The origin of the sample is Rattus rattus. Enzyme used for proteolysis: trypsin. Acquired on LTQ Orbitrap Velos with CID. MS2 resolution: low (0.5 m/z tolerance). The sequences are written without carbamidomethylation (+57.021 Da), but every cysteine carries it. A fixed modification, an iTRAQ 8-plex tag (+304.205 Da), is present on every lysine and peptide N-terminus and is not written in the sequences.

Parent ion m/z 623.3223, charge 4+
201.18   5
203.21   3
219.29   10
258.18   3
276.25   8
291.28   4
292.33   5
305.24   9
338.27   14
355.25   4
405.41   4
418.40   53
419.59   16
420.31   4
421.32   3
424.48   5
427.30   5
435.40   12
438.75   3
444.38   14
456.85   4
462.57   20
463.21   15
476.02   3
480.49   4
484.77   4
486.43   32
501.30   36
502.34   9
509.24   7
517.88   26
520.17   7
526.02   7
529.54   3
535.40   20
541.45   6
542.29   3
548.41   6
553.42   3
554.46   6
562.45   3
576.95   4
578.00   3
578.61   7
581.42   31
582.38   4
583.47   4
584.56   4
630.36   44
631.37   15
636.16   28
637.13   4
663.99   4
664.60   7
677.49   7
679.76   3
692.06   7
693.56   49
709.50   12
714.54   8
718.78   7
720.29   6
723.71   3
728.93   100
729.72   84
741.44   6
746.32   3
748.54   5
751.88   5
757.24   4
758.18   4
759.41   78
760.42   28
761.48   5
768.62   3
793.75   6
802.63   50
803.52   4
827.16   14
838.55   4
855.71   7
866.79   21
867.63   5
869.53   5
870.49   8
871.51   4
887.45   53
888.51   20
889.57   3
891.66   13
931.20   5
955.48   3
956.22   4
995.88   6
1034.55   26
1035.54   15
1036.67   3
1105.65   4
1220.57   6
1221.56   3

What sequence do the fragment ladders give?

For the precursor at m/z 623.3223 in charge state 4+, the neutral mass is 2489.260 Da.

y ions, from the C-terminus, starting at water plus a proton (19.018):
y2 338.27: +319.25 = maybe R + Y; order not shown
y3 501.30: +163.03 = Y
y4 630.36: +129.06 = E
y5 759.41: +129.05 = E
y6 887.45: +128.04 = Q
y7 1034.55: +147.10 = F
y8 1105.65: +71.10 = A
y9 1220.57: +114.92 = D
Mass difference, last y ion to MH+: 1269.70 = an open gap

The b ladder begins at 1.007 (a proton) and is read from the N-terminus:
b1 418.40: +417.39 = L/I with the terminal +304.21
b2 581.42: +163.02 = Y
b3 709.50: +128.08 = Q
b4 838.55: +129.05 = E

Across the two ladders, b 838.55 to the complement of y 1220.57: 432.15 = K(+304.21)

Result: LYQEKDAFQEEY[gap 319.25], incomplete where a mass is shown. L is written for L/I.

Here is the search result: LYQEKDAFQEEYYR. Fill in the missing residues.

YR weighs 319.164, for the gap of 319.25.
Calculated mass 2489.269 Da; observed 2489.260 Da.

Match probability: 0.99
Fragment assignments:
338.27,y2
501.30,y3
630.36,y4
759.41,y5
887.45,y6
444.38,y6++
1034.55,y7
517.88,y7++
1105.65,y8
1220.57,y9
827.16,y10++
891.66,y11++
418.40,b1
581.42,b2
709.50,b3
838.55,b4
636.16,b5++
693.56,b6++
728.93,b7++
802.63,b8++
866.79,b9++
931.20,b10++
741.44,y5-H2O
870.49,y6-NH3
419.59,b1 isotope
502.34,y3 isotope
582.38,b2 isotope
631.37,y4 isotope
760.42,y5 isotope
871.51,y6-NH3 isotope
888.51,y6 isotope
1035.54,y7 isotope
1221.56,y9 isotope